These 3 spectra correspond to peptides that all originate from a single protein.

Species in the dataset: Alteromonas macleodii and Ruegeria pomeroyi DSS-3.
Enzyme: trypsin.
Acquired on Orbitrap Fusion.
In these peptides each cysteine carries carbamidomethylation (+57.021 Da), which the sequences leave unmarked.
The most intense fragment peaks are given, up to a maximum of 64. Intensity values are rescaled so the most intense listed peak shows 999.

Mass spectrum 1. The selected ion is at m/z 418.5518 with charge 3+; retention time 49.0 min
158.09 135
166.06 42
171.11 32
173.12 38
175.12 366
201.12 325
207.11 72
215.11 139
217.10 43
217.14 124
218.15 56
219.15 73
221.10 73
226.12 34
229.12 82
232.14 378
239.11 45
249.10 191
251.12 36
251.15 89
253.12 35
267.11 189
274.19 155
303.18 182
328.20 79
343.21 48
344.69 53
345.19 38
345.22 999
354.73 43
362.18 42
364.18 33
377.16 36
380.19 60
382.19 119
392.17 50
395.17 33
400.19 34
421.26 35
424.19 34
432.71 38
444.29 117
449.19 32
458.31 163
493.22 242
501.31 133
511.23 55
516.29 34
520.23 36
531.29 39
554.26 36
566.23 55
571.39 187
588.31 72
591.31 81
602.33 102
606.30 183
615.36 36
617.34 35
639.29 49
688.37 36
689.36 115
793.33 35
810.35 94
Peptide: MIHEQNGVLGR (prob. 99%)
Explained peaks: 158.09 [y1-NH3], 171.11 [internal LG], 173.12 [y3^2+], 175.12 [y1], 215.11 [y2-NH3], 217.14 [a2], 232.14 [y2], 239.11 [internal HE-CO], 249.10 [internal HE-H2O], 251.15 [internal IH], 267.11 [internal HE], 328.20 [y3-NH3], 345.22 [y3], 362.18 [internal IHE-H2O], 364.18 [b3-H2O], 377.16 [internal HEQ-H2O], 380.19 [internal IHE], 382.19 [b3], 395.17 [internal HEQ], 444.29 [y4], 493.22 [b4-H2O], 501.31 [y5], 511.23 [b4], 615.36 [y6], 639.29 [b5], 793.33 [b7-NH3], 810.35 [b7]

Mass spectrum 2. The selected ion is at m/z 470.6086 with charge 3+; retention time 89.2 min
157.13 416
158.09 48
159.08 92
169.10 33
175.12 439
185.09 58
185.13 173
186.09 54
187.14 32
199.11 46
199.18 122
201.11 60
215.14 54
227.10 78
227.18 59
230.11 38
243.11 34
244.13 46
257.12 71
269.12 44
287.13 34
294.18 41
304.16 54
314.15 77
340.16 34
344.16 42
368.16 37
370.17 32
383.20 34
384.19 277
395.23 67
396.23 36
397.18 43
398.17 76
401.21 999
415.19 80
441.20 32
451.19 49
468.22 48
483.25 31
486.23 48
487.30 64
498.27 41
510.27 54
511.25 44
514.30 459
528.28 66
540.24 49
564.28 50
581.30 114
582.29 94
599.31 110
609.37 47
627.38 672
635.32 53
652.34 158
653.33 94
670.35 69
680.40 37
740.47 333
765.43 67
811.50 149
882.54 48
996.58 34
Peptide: ALTGANAAILIPER (prob. 99%)
Explained peaks: 157.13 [a2], 158.09 [y1-NH3], 159.08 [internal TG], 175.12 [y1], 185.13 [b2], 186.09 [internal AN], 187.14 [internal LT-CO], 199.11 [internal PE-CO], 199.18 [internal IL-CO], 201.11 [y3^2+], 215.14 [internal LT], 227.10 [internal PE], 227.18 [internal IL], 230.11 [internal TGA], 243.11 [internal GAN], 257.12 [internal ANA], 287.13 [y2-NH3], 304.16 [y2], 314.15 [internal GANA], 344.16 [internal TGAN], 383.20 [y3-H2O], 384.19 [y3-NH3], 396.23 [b5-H2O], 401.21 [y3], 510.27 [b6-H2O], 511.25 [b6-NH3], 514.30 [y4], 528.28 [b6], 581.30 [b7-H2O], 599.31 [b7], 609.37 [y5-H2O], 627.38 [y5], 652.34 [b8-H2O], 670.35 [b8], 740.47 [y6], 765.43 [b9-H2O], 811.50 [y7], 882.54 [y8], 996.58 [y9]

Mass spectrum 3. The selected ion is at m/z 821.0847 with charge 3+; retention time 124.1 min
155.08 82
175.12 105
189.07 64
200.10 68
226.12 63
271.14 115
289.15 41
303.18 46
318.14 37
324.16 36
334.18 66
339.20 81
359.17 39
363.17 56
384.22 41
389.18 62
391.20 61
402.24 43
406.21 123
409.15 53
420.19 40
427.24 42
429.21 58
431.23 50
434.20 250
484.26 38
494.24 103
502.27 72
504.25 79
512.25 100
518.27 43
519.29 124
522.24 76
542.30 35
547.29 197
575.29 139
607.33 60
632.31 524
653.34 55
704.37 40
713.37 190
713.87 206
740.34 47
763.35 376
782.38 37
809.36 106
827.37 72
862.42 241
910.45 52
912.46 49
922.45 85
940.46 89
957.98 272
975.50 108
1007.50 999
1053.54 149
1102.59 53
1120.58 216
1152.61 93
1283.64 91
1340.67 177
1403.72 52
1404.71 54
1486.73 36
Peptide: AGAAYIPPGPYPMSILVMGGSQGAR (prob. 99%)
Explained peaks: 175.12 [y1], 200.10 [b3], 271.14 [b4], 303.18 [y3], 318.14 [internal GPY], 363.17 [internal GAAY], 406.21 [a5], 429.21 [internal PMSI], 431.23 [y4], 434.20 [b5], 512.25 [internal PPGPY], 518.27 [y5], 519.29 [a6], 542.30 [internal PMSIL], 547.29 [b6], 575.29 [y6], 632.31 [y7], 763.35 [y8], 862.42 [y9], 957.98 [y19^2+], 975.50 [y10], 1403.72 [y14], 1404.71 [y14 isotope], 1486.73 [b15]

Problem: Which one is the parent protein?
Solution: UDP-N-acetylglucosamine--N-acetylmuramyl-(pentapeptide) pyrophosphoryl-undecaprenol N-acetylglucosamine transferase (murG, Q5LU63, Ruegeria pomeroyi).

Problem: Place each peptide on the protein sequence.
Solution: MIHEQNGVLGR (120-130), AGAAYIPPGPYPMSILVMGGSQGAR (172-196), ALTGANAAILIPER (299-312).

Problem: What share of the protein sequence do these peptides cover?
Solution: The coverage comes to 50 of 365 residues, or 14%.